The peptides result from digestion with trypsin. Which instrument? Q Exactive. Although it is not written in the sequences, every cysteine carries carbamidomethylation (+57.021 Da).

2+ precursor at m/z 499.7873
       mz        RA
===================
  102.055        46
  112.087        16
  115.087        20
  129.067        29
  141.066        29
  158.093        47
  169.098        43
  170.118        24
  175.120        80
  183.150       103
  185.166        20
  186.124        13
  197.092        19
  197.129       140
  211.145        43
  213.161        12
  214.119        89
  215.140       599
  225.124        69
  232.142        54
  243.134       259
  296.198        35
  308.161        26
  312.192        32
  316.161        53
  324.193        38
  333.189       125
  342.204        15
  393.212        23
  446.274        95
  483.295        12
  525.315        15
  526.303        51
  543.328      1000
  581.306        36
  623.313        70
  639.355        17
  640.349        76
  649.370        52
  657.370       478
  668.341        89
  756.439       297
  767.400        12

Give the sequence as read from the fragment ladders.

Precursor neutral mass is 997.560 Da (m/z 499.7873, charge state 2+).

y fragments, read from the C-terminus, starting with one water and one proton (19.018):
y1 175.120: +156.102 = R
y2 232.142: +57.022 = G
y3 333.189: +101.047 = T
y4 446.274: +113.085 = L/I
y5 543.328: +97.054 = P
y6 657.370: +114.042 = N
y7 756.439: +99.069 = V
How far from the last y ion to MH+? 242.13 = tentatively E + L/I, or K + N, order unknown

b ions: N-terminus first, starting mass one proton (1.007):
b2 243.134: +242.127 = tentatively E + L/I, or K + N, order unknown
b3 342.204: +99.070 = V

So far the sequence reads {242.127}VNPLTGR, with masses in place of the unread parts. L = Leu or Ile.

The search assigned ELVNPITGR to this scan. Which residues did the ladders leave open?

EL weighs 242.127, for the gap of 242.127.
Whole peptide: calculated 997.556 Da, measured 997.560.

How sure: 99%
Ions assigned: 102.055 is a1, 112.087 is immonium R-NH3, 158.093 is y1-NH3, 175.120 is y1, 183.150 is PI-CO internal, 185.166 is LV-CO internal, 186.124 is VN-CO internal, 211.145 is PI internal, 213.161 is LV internal, 214.119 is VN internal, 215.140 is a2, 225.124 is b2-H2O, 232.142 is y2, 243.134 is b2, 312.192 is PIT internal, 316.161 is y3-NH3, 324.193 is b3-H2O, 333.189 is y3, 342.204 is b3, 446.274 is y4, 525.315 is y5-H2O, 526.303 is y5-NH3, 543.328 is y5, 639.355 is y6-H2O, 640.349 is y6-NH3, 657.370 is y6, 756.439 is y7